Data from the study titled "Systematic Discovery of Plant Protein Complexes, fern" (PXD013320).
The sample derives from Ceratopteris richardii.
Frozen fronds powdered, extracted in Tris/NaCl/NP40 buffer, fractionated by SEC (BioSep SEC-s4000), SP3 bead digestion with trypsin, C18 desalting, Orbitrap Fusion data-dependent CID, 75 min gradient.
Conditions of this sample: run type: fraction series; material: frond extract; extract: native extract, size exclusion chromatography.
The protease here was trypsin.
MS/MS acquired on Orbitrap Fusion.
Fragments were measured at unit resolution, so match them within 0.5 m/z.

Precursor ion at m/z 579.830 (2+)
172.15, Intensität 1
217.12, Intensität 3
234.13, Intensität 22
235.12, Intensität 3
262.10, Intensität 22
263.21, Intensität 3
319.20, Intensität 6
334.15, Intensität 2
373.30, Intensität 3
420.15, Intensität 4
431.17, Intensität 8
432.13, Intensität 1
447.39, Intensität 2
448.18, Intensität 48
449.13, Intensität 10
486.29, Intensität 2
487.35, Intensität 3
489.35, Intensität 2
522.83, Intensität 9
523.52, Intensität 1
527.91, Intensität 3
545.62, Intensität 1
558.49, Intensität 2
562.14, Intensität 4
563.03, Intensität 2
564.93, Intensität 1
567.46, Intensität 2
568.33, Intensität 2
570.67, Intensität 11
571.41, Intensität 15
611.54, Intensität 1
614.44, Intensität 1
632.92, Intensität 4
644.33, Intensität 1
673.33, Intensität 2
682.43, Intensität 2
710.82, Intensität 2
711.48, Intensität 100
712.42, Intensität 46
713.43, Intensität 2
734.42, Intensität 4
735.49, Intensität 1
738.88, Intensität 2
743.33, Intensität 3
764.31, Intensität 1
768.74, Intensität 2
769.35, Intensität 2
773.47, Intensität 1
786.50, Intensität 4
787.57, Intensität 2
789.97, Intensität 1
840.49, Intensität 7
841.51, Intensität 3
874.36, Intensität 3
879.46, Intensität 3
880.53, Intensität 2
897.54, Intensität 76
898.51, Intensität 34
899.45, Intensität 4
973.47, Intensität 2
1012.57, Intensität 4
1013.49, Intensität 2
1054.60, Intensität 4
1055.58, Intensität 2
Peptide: NFGEPGAILIK
Chance of being right: 99%
Formula: C54H87N13O15
Theoretical neutral mass: 1157.6445 Da
Interpreted peaks: [(234.13, "a2"), (262.10, "b2"), (319.20, "b3"), (373.30, "y3"), (420.15, "a4"), (431.17, "b4-NH3"), (432.13, "b4-NH3 M+1"), (448.18, "b4"), (449.13, "b4 M+1"), (522.83, "y10(2+)"), (570.67, "prec-H2O(2+)"), (673.33, "b7"), (711.48, "y7"), (712.42, "y7 M+1"), (786.50, "b8"), (787.57, "b8 M+1"), (840.49, "y8"), (841.51, "y8 M+1"), (879.46, "y9-H2O"), (897.54, "y9"), (898.51, "y9 M+1"), (899.45, "b9"), (1012.57, "b10"), (1013.49, "b10 M+1")]